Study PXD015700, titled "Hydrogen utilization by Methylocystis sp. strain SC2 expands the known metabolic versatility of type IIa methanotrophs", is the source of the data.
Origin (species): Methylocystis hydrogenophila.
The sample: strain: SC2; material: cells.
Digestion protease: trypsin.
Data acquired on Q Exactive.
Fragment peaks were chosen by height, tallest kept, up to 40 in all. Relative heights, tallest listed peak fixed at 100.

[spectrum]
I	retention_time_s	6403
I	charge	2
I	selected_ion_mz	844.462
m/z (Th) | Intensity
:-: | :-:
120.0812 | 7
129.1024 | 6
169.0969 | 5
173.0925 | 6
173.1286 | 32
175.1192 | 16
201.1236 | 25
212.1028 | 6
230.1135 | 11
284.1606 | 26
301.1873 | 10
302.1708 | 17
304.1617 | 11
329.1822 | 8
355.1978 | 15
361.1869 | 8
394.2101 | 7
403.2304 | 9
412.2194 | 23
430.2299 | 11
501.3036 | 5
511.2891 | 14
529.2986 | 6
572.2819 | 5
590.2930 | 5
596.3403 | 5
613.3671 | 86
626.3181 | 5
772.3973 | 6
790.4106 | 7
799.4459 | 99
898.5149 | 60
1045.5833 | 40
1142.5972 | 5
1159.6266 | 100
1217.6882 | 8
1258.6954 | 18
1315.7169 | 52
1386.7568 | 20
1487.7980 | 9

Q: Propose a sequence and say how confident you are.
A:
1) SLTAGVNFVWPIVER (prob. 0.99)

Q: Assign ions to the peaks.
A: immonium F = 120.0812, internal TA = 173.0925, a2 = 173.1286, y1 = 175.1192, b2 = 201.1236, internal TAG-H2O = 212.1028, internal TAG = 230.1135, b3-H2O = 284.1606, b3 = 302.1708, y2 = 304.1617, internal TAGV = 329.1822, b4-H2O = 355.1978, internal VNF = 361.1869, y3 = 403.2304, b5-H2O = 412.2194, b5 = 430.2299, a6 = 501.3036, b6-H2O = 511.2891, b6 = 529.2986, y5-NH3 = 596.3403, y5 = 613.3671, b7-NH3 = 626.3181, b8-H2O = 772.3973, b8 = 790.4106, y6 = 799.4459, y7 = 898.5149, y8 = 1045.5833, y9-NH3 = 1142.5972, y9 = 1159.6266, y10 = 1258.6954, y11 = 1315.7169, y12 = 1386.7568, y13 = 1487.7980

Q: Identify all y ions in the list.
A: y1, y2, y3, y5, y6, y7, y8, y9, y10, y11, y12 and y13.

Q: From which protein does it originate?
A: Paraslipin (F7D13_10315, A0ABX6EHY8, Methylocystis rosea), residues 70 to 84; it is shared, with other genes numbering 1.